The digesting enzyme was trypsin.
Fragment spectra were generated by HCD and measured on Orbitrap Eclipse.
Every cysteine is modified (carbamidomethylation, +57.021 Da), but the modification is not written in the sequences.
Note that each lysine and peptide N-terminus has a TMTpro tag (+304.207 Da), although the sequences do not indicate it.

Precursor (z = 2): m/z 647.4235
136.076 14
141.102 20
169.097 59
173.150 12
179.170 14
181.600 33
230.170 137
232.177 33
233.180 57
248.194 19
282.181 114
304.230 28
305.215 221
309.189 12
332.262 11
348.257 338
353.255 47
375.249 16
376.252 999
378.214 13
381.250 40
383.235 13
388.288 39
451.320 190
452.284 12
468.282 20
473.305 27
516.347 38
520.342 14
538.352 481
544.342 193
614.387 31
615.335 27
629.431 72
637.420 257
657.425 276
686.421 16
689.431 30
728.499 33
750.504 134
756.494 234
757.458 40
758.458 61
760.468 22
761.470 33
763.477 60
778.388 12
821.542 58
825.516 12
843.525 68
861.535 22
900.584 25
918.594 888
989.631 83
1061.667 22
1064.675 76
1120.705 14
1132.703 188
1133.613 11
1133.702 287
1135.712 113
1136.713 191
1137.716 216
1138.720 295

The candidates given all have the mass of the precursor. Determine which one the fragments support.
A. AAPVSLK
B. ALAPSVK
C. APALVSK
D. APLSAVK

APALVSK, choice C.

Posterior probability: 0.99
Peak annotations: 141.102 internal PA-CO; 169.097 internal PA; 282.181 internal PAL; 305.215 cleaved tag; 348.257 a1+; 376.252 b1+; 381.250 internal PALV; 451.320 y1+; 468.282 internal PALVS; 473.305 b2+; 516.347 a3+; 520.342 y2-H2O+; 538.352 y2+; 544.342 b3+; 629.431 a4+; 637.420 y3+; 657.425 b4+; 728.499 a5+; 750.504 y4+; 756.494 b5+; 821.542 y5+; 825.516 b6-H2O+; 843.525 b6+; 900.584 y6-H2O+; 918.594 y6+